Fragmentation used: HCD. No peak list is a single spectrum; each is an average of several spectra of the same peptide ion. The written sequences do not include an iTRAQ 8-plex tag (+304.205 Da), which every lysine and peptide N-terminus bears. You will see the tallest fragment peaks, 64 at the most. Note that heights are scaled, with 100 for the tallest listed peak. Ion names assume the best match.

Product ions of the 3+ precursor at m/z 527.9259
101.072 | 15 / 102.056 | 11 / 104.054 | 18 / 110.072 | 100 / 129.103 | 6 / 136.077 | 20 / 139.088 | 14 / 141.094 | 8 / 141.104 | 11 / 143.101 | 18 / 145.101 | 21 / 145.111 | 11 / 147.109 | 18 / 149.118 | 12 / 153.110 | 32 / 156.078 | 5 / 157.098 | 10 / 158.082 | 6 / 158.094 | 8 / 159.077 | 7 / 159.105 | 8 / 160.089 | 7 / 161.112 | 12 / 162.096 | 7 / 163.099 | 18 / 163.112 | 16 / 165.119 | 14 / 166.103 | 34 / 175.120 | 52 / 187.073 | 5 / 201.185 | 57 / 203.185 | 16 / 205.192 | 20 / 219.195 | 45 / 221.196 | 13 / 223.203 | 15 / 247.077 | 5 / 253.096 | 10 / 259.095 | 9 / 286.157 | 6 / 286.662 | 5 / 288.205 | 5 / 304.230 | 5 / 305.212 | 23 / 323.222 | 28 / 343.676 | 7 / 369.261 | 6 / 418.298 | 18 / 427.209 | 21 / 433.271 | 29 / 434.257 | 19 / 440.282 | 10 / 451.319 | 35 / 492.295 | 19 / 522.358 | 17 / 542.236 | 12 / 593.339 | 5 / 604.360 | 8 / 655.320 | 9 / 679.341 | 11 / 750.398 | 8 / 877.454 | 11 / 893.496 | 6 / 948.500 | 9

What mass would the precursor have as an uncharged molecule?
1580.756 Da, the result of (m/z minus 1.00728) times 3.

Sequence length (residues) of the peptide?
10 residues.

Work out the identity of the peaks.
175.120 = y1 +R; 427.209 = y3 +HD; 542.236 = y4 +D; 655.320 = y5 +I; 433.271 = b1 +Q; 679.341 = b3 +MD; 158.094 = y1-NH3; 101.072 = imm Q; 104.054 = imm M; 110.072 = imm H; 305.212 = intact tag

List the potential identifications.
1. QMDTFIDHDR (very strong, 99%)

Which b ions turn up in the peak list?
b1 and b3.